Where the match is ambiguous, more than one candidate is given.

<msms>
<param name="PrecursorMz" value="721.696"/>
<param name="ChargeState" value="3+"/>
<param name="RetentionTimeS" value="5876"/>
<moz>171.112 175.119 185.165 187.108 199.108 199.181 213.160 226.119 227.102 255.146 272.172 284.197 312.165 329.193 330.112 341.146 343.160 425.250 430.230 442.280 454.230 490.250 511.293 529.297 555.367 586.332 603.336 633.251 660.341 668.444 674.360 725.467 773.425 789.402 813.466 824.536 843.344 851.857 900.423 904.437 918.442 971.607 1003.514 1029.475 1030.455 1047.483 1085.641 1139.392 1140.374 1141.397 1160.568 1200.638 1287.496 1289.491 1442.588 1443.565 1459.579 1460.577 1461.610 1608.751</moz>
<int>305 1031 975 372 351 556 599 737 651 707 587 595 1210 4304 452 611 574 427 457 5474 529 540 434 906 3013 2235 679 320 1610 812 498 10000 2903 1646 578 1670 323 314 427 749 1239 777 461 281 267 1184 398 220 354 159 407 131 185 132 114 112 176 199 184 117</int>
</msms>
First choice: VINDIFSDVLEEGELDVEK - near certain
Modifications: none; Chemical formula: C95H151N21O36; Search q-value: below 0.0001; Order not shown by the fragments: V1-I2, N3-I5, F6-D8, E12-E14, D16-K19
Assigned peaks:
- 185.165: a2
- 213.160: b2
- 490.250: y4
- 603.336: y5
- 900.423: y8-H2O
- 904.437: b8
- 918.442: y8
- 1003.514: b9
- 1029.475: y9-H2O
- 1030.455: y9-NH3
- 1047.483: y9
- 1160.568: y10
- 1608.751: y14

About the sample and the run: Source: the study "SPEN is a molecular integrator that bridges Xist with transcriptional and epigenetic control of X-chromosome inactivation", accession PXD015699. The analysed material came from Mus musculus. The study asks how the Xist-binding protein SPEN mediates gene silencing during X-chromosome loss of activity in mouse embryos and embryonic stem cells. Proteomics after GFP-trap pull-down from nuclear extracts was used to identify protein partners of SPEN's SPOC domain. Conditions of this sample: material: nuclear extract; extract: GFP-trap immunoprecipitate. Proteins were subjected to digestion with trypsin. Recorded with HCD fragmentation (instrument: Q Exactive HF-X).